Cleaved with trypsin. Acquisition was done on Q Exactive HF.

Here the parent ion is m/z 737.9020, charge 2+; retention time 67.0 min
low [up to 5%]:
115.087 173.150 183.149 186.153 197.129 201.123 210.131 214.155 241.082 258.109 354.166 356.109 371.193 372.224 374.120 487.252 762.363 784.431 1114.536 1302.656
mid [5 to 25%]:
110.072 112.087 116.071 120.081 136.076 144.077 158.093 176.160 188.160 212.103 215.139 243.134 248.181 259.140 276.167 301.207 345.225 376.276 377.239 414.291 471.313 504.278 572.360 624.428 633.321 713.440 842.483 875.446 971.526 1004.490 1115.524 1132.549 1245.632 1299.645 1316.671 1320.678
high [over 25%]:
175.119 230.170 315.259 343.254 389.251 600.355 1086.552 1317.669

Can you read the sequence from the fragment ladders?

Given a precursor m/z of 737.9020 and a charge of 2+, the neutral mass equals 1473.789 Da.

y series, C-terminal residue first, counted from water plus a proton (19.018):
y1 175.119: +156.101 = R
y2 276.167: +101.048 = T
y3 389.251: +113.084 = L/I
y4 504.278: +115.027 = D
y5 633.321: +129.043 = E
y6 762.363: +129.042 = E
y7 875.446: +113.083 = L/I
y8 1004.490: +129.044 = E
y9 1132.549: +128.059 = Q
Difference between MH+ and the last y ion: 342.25 = L/I with the terminal +229.16

b ions read from the N-terminal end; the starting point is a proton (1.007):
b1 343.254: +342.247 = L/I with the terminal +229.16
b2 471.313: +128.059 = Q
b3 600.355: +129.042 = E
b4 713.440: +113.085 = L/I
b5 842.483: +129.043 = E
b6 971.526: +129.043 = E
b7 1086.552: +115.026 = D
From: last b ion; to: whole peptide (MH+ - H2O); difference: 370.23 = a stretch that the mass alone does not identify

For the matched peptide, (+229.16)-IQELEEDLTR, the calculated mass is 1473.788 Da. Caveat: nothing in these steps tells L from I.

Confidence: near certain
Peak labels:
| m/z | ion |
|---|---|
| 112.087 | imm R-NH3 |
| 158.093 | y1-NH3 |
| 175.119 | y1 |
| 197.129 | int. LT-H2O |
| 215.139 | int. LT |
| 230.170 | whole tag |
| 243.134 | int. EL |
| 258.109 | int. QE |
| 259.140 | y2-NH3 |
| 276.167 | y2 |
| 315.259 | a1 |
| 343.254 | b1 |
| 356.109 | int. EED-H2O |
| 371.193 | int. QEL |
| 372.224 | y3-NH3 |
| 374.120 | int. EED |
| 389.251 | y3 |
| 471.313 | b2 |
| 487.252 | y4-NH3 |
| 504.278 | y4 |
| 572.360 | a3 |
| 600.355 | b3 |
| 633.321 | y5 |
| 713.440 | b4 |
| 762.363 | y6 |
| 842.483 | b5 |
| 875.446 | y7 |
| 971.526 | b6 |
| 1004.490 | y8 |
| 1086.552 | b7 |
| 1114.536 | y9-H2O |
| 1115.524 | y9-NH3 |
| 1132.549 | y9 |